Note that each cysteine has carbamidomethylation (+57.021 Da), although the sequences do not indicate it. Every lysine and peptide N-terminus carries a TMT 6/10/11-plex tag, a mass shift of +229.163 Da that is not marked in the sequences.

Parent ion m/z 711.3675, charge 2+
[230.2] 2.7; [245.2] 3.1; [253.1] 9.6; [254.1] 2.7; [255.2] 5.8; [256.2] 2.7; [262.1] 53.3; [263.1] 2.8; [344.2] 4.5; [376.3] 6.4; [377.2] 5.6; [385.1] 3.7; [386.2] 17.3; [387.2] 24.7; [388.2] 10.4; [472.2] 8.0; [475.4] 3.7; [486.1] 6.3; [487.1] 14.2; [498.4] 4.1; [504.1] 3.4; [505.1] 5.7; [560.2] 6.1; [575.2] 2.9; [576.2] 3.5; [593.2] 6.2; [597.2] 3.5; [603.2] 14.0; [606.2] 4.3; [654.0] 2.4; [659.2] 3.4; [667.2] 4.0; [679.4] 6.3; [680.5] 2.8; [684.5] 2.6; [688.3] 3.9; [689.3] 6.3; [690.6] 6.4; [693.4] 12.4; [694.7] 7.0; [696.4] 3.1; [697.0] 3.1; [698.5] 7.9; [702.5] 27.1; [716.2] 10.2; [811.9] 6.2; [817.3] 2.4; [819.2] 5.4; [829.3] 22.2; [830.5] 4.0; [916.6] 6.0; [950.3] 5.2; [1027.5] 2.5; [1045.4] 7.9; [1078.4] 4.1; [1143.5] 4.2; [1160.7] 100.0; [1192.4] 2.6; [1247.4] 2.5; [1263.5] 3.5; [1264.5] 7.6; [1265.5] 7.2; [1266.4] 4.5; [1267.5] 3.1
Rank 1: NQMLISEDSR
Estimated confidence: 0.99
Modified residues: only the fixed ones
Molecular formula: C55[13C]4H101N16[15N]O21S
Mass error: +1.5 ppm
Bond coverage: 9 of 9
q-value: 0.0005
From protein: Inactive tyrosine-protein kinase 7 (PTK7, Q13308)
Position in protein: 448-457
Peak annotations:
[230.2] 2.7 ?; [245.2] 3.1 ?; [253.1] 9.6 ?; [254.1] 2.7 ?; [255.2] 5.8 ?; [256.2] 2.7 ?; [262.1] 53.3 y2; [263.1] 2.8 ?; [344.2] 4.5 b1; [376.3] 6.4 ?; [377.2] 5.6 ?; [385.1] 3.7 ?; [386.2] 17.3 ?; [387.2] 24.7 ?; [388.2] 10.4 ?; [472.2] 8.0 b2; [475.4] 3.7 ?; [486.1] 6.3 ?; [487.1] 14.2 ?; [498.4] 4.1 ?; [504.1] 3.4 ?; [505.1] 5.7 ?; [560.2] 6.1 ?; [575.2] 2.9 ?; [576.2] 3.5 y5-NH3; [593.2] 6.2 y5; [597.2] 3.5 ?; [603.2] 14.0 b3; [606.2] 4.3 ?; [654.0] 2.4 ?; [659.2] 3.4 ?; [667.2] 4.0 ?; [679.4] 6.3 ?; [680.5] 2.8 ?; [684.5] 2.6 ?; [688.3] 3.9 ?; [689.3] 6.3 y6-NH3; [690.6] 6.4 ?; [693.4] 12.4 ?; [694.7] 7.0 ?; [696.4] 3.1 ?; [697.0] 3.1 ?; [698.5] 7.9 ?; [702.5] 27.1 precursor-H2O++; [716.2] 10.2 b4; [811.9] 6.2 ?; [817.3] 2.4 ?; [819.2] 5.4 y7; [829.3] 22.2 b5; [830.5] 4.0 b5 13C; [916.6] 6.0 b6; [950.3] 5.2 y8; [1027.5] 2.5 b7-H2O; [1045.4] 7.9 b7; [1078.4] 4.1 y9; [1143.5] 4.2 b8-NH3; [1160.7] 100.0 b8; [1192.4] 2.6 ?; [1247.4] 2.5 b9; [1263.5] 3.5 ?; [1264.5] 7.6 ?; [1265.5] 7.2 ?; [1266.4] 4.5 ?; [1267.5] 3.1 ?

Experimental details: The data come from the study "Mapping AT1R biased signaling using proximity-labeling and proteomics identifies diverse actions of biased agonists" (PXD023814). In terms of species, the sample is from Homo sapiens. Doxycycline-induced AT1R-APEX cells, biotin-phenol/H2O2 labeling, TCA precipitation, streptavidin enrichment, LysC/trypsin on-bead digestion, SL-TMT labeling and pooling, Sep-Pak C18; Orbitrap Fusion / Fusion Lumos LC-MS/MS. The sample: material: cells (streptavidin-enriched proximity-labeled proteins); genotype: doxycycline-inducible AT1R-APEX overexpression; extract: biotin-streptavidin enrichment; method: TMT multiplexed labeling, Orbitrap. The protease here was trypsin. The fragments were produced by CID. Fragment tolerance: 0.5 m/z.